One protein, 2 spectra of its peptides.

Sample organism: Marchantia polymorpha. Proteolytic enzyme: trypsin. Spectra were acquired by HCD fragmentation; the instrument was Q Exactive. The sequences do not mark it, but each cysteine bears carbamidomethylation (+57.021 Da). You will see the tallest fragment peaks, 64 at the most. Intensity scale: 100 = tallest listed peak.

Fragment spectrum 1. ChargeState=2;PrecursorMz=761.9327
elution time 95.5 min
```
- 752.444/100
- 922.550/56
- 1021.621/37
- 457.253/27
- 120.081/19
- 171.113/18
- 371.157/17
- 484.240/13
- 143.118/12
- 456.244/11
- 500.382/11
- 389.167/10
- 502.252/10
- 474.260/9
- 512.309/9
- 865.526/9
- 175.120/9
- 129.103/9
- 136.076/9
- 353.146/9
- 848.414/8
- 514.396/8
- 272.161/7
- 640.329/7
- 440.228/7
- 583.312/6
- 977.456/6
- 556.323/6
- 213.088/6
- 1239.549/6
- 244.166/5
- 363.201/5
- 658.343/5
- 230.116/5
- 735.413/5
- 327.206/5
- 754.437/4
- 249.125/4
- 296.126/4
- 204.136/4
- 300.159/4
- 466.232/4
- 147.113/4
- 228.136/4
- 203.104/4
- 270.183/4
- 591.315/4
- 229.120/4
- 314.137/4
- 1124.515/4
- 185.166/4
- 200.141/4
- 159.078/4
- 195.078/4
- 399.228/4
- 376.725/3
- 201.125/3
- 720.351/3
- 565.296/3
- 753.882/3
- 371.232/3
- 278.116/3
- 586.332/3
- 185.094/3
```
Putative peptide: ETTGIVGLPVVPNAR, probability 99%
Peaks accounted for:
ion	m/z
internal-GI-CO	143.118
internal-TG	159.078
internal-GI	171.113
y1	175.120
a2	203.104
b2-H2O	213.088
internal-GIV	270.183
internal-TGI	272.161
b3-H2O	314.137
internal-GIVG	327.206
b4-H2O	371.157
internal-TGIV	371.232
y7^2	376.725
b4	389.167
y4-NH3	440.228
y4	457.253
a5	474.260
b5-H2O	484.240
b5	502.252
y5	556.323
b6-H2O	583.312
b7-H2O	640.329
b7	658.343
y7-NH3	735.413
y7	752.444
y8	865.526
y9	922.550
y10	1021.621

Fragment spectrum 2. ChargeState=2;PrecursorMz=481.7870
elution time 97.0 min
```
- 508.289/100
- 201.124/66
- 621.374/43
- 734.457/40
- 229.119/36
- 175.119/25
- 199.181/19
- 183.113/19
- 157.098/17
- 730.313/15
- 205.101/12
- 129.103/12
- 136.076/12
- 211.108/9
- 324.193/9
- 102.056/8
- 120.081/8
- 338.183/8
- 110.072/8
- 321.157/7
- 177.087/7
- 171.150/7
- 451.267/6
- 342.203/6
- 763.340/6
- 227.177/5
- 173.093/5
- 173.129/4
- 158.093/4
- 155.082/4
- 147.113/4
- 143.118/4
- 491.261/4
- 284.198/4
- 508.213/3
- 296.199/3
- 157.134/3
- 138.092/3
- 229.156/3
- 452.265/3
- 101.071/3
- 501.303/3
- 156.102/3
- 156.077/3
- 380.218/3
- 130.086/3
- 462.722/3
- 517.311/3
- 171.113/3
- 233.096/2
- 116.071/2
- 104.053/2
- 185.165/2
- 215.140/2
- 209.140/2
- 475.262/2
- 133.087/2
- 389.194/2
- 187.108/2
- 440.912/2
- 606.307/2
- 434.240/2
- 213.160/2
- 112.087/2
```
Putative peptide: EVLIGLYR, probability 99%
Peaks accounted for:
ion	m/z
a1	102.056
R-NH3 immonium	112.087
Y immonium	136.076
internal-IG-CO	143.118
y1-NH3	158.093
internal-IG	171.113
y1	175.119
internal-VL-CO	185.165
internal-LI-CO	199.181
a2	201.124
b2-H2O	211.108
internal-VL	213.160
internal-LI	227.177
b2	229.119
internal-LIG	284.198
y2-NH3	321.157
b3-H2O	324.193
y2	338.183
b3	342.203
y3-NH3	434.240
y3	451.267
y4-NH3	491.261
y4	508.289
y5	621.374
y6	734.457

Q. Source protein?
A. NADH dehydrogenase [ubiquinone] 1 alpha subcomplex subunit 5 (AXG93_2024s1100, A0A176VJ67).

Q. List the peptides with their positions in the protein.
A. ETTGIVGLPVVPNAR (16-30), EVLIGLYR (31-38).

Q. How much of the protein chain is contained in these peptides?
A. 23 of 134 residues, which is 17%.